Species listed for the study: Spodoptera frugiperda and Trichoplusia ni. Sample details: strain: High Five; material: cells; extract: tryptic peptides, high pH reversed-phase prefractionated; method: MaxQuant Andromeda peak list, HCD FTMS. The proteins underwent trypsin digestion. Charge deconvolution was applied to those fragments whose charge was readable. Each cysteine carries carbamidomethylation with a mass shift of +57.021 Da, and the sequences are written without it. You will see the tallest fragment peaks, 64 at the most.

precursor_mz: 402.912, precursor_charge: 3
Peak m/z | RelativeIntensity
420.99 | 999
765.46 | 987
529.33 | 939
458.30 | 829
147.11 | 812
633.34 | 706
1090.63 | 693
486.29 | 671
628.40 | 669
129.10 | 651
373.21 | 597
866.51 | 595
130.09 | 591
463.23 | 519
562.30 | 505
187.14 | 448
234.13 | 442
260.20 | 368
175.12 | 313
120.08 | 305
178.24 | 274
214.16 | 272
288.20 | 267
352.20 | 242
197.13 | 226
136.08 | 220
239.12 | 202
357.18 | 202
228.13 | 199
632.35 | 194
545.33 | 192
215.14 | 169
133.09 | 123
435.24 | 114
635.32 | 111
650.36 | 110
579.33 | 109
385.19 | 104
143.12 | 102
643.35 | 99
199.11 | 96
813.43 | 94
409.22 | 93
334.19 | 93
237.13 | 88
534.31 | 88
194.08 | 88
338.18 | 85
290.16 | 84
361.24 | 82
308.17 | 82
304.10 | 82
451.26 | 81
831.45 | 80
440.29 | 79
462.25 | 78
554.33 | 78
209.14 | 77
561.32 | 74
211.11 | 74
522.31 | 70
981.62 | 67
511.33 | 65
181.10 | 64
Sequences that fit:
#1 VQLTHVAPTLK, 0.99
Modified residues: none
Formula: C55H95N15O15
Calculated mass: 1205.7132 Da
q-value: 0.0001
Neutral mass: 1205.714 Da
Order not fixed by the main ion series: none
Identified fragments:
- 129.10: y1-H2O+
- 130.09: y1-NH3+
- 147.11: y1+
- 181.10: int(PT-H2O)
- 187.14: int(LT-CO)
- 197.13: int(LT-H2O)
- 199.11: int(PT)
- 209.14: int(HV-CO)
- 211.11: b2-NH3+
- 215.14: int(LT)
- 228.13: b2+
- 237.13: int(HV)
- 239.12: int(TH)
- 260.20: y2+
- 290.16: b5++
- 308.17: int(HVA)
- 334.19: int(LTH-H2O)
- 338.18: int(THV)
- 352.20: int(LTH)
- 361.24: y3+
- 440.29: y4-H2O+
- 458.30: y4+
- 511.33: y5-H2O+
- 529.33: y5+
- 545.33: y10-H2O++
- 554.33: y10++
- 561.32: b5-H2O+
- 562.30: b5-NH3+
- 579.33: b5+
- 628.40: y6+
- 765.46: y7+
- 866.51: y8+
- 1090.63: y10-NH3+